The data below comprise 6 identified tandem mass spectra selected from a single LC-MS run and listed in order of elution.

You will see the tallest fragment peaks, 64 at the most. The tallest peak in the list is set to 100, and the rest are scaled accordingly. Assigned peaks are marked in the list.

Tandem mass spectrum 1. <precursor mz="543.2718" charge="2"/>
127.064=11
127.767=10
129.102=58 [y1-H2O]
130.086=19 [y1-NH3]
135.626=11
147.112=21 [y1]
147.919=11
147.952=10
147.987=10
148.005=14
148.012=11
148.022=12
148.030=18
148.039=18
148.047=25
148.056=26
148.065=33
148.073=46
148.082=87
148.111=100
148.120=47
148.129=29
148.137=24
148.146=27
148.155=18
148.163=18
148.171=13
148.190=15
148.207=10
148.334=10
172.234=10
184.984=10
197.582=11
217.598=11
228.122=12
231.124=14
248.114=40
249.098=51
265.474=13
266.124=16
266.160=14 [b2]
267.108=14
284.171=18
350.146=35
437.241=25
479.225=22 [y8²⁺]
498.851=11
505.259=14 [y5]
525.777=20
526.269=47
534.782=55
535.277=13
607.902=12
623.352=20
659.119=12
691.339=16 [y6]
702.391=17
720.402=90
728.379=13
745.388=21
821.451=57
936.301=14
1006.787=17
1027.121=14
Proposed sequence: KHEWESAAK (90%)
Calculated mass: 1084.5302 Da | Share of listed intensity explained: 11% | Bond coverage: 5 of 8 | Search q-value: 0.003 | Neutral mass: 1084.529 Da

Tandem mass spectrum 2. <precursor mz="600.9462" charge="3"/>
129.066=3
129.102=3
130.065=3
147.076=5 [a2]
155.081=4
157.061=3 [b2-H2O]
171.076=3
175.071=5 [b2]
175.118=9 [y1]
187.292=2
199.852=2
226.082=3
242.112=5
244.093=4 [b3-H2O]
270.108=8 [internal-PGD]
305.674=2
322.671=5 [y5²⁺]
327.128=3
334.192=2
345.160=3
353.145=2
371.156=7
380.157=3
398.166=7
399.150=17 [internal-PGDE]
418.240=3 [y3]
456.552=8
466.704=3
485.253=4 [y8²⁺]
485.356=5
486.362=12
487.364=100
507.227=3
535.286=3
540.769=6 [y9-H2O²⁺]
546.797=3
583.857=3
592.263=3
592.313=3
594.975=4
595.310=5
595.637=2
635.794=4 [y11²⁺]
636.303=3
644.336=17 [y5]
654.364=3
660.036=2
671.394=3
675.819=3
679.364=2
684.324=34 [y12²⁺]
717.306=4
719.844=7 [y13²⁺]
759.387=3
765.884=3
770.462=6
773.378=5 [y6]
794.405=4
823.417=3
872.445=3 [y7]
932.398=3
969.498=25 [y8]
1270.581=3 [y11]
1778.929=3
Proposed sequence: SSSTAPGDEPVEPEKDR (99%)
Calculated mass: 1799.8174 Da | Share of listed intensity explained: 39% | Bond coverage: 10 of 16 | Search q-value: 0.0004 | Neutral mass: 1799.817 Da

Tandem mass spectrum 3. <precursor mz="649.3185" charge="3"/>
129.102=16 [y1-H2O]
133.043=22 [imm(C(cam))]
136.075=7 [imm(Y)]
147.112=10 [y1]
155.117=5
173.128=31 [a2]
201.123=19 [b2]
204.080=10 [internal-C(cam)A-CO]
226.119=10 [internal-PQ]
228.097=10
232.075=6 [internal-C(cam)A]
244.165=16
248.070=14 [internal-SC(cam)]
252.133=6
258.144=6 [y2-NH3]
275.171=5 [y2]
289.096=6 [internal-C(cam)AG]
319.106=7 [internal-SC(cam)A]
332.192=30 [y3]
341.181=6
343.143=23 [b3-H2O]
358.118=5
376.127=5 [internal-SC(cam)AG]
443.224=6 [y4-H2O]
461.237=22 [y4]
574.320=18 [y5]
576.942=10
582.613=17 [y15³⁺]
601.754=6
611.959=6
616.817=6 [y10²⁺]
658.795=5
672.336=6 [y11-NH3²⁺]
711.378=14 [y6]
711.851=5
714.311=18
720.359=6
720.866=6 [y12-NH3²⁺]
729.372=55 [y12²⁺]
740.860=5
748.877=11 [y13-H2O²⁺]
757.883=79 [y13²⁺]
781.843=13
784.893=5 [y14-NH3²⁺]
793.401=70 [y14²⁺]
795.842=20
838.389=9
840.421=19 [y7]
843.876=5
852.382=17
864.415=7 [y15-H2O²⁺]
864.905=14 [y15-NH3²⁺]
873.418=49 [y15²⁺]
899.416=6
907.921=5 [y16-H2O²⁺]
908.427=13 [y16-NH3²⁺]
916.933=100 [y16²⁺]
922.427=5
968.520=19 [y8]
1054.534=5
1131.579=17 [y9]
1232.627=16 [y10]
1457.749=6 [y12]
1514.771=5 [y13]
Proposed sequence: ISC(cam)AGPQTYKEHLEGQK (99%)
Calculated mass: 1944.9364 Da | Share of listed intensity explained: 81% | Bond coverage: 15 of 16 | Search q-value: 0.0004 | Neutral mass: 1944.934 Da

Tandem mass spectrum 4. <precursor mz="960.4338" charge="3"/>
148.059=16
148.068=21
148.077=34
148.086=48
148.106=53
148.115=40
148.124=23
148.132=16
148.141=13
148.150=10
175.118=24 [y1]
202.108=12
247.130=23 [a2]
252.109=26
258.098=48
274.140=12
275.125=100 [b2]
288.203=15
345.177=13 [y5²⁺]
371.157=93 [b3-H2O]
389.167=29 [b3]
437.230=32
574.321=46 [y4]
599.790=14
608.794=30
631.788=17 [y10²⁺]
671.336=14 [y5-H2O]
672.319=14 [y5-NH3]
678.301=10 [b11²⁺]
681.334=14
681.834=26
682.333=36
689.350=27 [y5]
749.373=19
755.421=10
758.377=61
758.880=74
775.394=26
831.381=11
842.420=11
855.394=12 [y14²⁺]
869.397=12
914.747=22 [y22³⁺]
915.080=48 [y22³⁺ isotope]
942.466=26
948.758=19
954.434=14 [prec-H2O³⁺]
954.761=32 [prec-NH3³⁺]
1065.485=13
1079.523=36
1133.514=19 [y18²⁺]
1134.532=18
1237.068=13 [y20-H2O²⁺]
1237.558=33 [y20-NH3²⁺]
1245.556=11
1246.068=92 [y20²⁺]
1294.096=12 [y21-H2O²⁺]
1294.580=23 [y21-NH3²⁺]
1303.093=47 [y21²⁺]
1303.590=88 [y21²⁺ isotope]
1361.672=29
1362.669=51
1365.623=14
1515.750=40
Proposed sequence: HHNPQHQQYANYVHSFSDDGRWR (90%)
Calculated mass: 2878.2821 Da | Share of listed intensity explained: 46% | Bond coverage: 10 of 22 | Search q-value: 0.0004 | Neutral mass: 2878.280 Da

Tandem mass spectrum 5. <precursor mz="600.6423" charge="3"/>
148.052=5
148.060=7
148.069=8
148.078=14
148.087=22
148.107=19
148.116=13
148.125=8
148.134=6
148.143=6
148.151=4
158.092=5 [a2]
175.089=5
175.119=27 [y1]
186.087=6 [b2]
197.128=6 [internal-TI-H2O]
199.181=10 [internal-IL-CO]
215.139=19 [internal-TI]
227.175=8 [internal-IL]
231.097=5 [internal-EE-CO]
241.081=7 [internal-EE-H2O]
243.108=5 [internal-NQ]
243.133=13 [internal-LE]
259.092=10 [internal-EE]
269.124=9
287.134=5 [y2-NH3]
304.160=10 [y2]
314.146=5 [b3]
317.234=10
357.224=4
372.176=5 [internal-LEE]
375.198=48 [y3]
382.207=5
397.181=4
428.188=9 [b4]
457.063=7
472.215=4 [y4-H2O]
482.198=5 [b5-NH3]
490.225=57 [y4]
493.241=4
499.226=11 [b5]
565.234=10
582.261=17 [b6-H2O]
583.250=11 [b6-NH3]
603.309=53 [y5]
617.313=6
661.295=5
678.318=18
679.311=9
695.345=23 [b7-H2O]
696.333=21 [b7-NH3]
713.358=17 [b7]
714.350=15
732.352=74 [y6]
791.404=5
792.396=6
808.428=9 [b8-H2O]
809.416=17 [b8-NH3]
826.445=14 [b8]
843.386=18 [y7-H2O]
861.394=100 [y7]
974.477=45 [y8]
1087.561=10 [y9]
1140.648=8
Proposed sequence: ANQNATILLEELDAER (99%)
Calculated mass: 1798.9061 Da | Share of listed intensity explained: 74% | Bond coverage: 13 of 15 | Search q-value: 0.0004 | Neutral mass: 1798.905 Da

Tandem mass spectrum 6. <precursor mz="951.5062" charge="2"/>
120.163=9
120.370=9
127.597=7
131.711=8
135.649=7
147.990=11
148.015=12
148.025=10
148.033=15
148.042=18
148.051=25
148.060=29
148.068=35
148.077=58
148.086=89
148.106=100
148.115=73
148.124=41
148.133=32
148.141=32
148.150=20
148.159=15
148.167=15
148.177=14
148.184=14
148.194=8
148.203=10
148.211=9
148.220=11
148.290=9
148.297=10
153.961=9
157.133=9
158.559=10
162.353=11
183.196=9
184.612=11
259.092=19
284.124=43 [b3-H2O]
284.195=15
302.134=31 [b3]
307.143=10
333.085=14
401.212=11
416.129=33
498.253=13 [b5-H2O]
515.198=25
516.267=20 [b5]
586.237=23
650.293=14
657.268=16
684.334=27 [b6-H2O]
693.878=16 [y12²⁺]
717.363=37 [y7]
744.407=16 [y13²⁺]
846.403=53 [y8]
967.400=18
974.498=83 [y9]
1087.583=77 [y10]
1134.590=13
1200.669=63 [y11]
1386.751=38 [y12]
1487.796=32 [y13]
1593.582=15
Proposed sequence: DSVLTWLLKENLGGNSR (99%)
Calculated mass: 1901.0007 Da | Share of listed intensity explained: 35% | Bond coverage: 8 of 16 | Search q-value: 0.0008 | Neutral mass: 1900.998 Da

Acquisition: Digestion enzyme: trypsin. The instrument was Orbitrap Fusion.